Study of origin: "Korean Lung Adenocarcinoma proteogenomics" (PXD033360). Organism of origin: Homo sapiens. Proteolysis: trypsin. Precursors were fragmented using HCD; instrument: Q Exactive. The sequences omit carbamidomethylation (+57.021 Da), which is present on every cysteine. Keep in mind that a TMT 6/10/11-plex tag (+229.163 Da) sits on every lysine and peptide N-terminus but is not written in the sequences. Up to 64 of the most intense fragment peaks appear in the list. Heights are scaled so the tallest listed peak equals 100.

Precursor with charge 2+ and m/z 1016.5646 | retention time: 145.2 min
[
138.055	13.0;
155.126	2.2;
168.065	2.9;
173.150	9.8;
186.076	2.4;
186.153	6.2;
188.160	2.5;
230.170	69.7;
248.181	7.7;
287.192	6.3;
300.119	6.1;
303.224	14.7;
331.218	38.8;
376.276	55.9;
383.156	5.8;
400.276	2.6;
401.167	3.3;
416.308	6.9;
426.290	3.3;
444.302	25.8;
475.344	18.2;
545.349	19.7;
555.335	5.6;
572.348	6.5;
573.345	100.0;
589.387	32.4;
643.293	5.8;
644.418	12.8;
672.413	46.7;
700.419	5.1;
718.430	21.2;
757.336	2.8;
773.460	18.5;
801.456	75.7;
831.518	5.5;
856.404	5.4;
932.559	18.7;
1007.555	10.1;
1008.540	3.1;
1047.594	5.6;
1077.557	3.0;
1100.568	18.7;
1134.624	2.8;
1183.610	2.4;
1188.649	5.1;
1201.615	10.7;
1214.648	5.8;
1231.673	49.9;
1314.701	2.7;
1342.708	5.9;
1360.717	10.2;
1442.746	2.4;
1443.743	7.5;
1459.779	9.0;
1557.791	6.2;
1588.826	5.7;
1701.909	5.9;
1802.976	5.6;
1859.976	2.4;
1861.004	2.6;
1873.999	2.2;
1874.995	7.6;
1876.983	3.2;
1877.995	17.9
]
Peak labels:
376.28  y1 +K
475.34  y2 +V
589.39  y3 +N
718.43  y4 +E
831.52  y5 +I
932.56  y6 +T
1047.59  y7 +D
1134.62  y8 +S
1231.67  y9 +P
1360.72  y10 +E
1459.78  y11 +V
1588.83  y12 +E
1701.91  y13 +L
331.22  b1 +T
444.30  b2 +L
573.35  b3 +E
672.41  b4 +V
801.46  b5 +E
1100.57  b8 +PSD
1201.62  b9 +T
1314.70  b10 +I
1443.74  b11 +E
1557.79  b12 +N
700.42  y4-H2O
1214.65  y9-NH3
1342.71  y10-H2O
1442.75  y11-NH3
426.29  b2-H2O
555.34  b3-H2O
1183.61  b9-H2O
303.22  a1
416.31  a2
545.35  a3
644.42  a4
773.46  a5
1007.56  precursor-H2O^2
300.12  internal-PSD
401.17  internal-PSDT
643.29  internal-PSDTIE
230.17  whole tag
ID: TLEVEPSDTIENVK, 0.99
Modifications: only the fixed ones
Theoretical neutral mass: 2031.1141 Da
Error: +0.2 ppm
Observed mass: 2031.115 Da
Peptide ends: one end was not made by the enzyme
Order taken from the database: none